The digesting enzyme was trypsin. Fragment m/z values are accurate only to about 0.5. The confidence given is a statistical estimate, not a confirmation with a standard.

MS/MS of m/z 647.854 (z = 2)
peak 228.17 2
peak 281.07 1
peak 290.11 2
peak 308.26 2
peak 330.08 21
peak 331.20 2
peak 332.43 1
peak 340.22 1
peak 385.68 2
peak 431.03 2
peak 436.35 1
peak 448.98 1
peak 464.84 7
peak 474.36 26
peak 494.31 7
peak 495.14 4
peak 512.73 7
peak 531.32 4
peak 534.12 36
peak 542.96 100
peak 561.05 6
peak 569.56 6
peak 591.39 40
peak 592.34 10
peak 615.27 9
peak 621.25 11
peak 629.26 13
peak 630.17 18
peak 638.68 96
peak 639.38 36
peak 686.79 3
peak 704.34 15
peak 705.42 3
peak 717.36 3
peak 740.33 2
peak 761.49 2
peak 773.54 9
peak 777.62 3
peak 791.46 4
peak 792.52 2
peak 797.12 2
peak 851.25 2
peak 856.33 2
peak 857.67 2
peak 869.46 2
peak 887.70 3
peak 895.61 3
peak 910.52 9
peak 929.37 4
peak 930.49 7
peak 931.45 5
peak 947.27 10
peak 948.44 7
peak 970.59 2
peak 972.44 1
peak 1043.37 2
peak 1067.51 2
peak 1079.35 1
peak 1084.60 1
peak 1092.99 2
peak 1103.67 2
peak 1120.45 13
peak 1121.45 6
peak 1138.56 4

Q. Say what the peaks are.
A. {"y3+": 494.31, "y4+": 591.39, "y8+": 947.27, "y8++": 474.36, "y9++": 542.96, "b7+": 704.34, "b10+": 1120.45, "y8-H2O+": 929.37, "y8-NH3+": 930.49, "b3-H2O+": 330.08, "a8+": 773.54, "prec-H2O++": 638.68, "y4+ isotope": 592.34, "b7+ isotope": 705.42, "y8-NH3+ isotope": 931.45, "y8+ isotope": 948.44, "b10+ isotope": 1121.45}

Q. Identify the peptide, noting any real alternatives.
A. LPHGLGEPYRR
P(correct): 0.99

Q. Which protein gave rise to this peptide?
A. TSC22 domain family protein 4 (TSC22D4, Q9Y3Q8), residues 77 to 87.

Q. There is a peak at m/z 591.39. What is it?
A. m/z 591.39 is due to y4+, that is, the last 4 residues (PYRR), charge 1+.

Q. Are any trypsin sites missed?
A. 1: after R10.